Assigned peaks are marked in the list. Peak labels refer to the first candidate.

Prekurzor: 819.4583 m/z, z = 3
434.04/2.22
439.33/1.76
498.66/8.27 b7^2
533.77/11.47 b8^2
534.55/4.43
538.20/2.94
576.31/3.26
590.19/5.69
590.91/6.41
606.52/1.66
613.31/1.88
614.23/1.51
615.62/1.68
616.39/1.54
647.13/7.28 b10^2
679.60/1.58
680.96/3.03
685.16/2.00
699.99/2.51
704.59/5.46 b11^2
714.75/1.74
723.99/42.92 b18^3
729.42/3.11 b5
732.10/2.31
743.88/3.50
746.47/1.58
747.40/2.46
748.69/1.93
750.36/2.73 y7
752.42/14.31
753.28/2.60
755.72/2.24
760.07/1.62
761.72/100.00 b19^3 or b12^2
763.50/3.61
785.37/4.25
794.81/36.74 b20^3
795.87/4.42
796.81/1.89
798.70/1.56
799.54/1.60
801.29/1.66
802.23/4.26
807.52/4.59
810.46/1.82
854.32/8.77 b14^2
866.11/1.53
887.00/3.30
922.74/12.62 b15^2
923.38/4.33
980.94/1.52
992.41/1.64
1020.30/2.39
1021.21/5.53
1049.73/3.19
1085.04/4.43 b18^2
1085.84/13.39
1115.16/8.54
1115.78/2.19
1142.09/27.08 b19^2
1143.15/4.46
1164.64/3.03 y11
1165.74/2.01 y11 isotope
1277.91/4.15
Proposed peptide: [TMT6plex]-TLTAIHEAILDDIAHPVEIVG, 0.99
Modifications: a TMT 6/10/11-plex tag on the N-terminus
Chemical formula: C108[13C]4H183N26[15N]O34
Error: +0.2 ppm
Bonds covered: 10 of 20
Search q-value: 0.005
Protein: 40S ribosomal protein S7 (PAPYR_4824, A0ABQ8UJ93)
Observed mass: 2455.353 Da
Stretches of unproven order: T1-I5, H6-E7, D12-A14, P16-E18

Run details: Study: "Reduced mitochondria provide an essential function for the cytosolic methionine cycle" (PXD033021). The biological source of the sample is Paratrimastix pyriformis. Sample conditions: material: cells; tmt channels: differential centrifugation subcellular fractions (LOPIT). Protease: trypsin. Fragmentation: CID; instrument: Orbitrap Fusion. The fragment scans are low resolution (about ±0.5 m/z).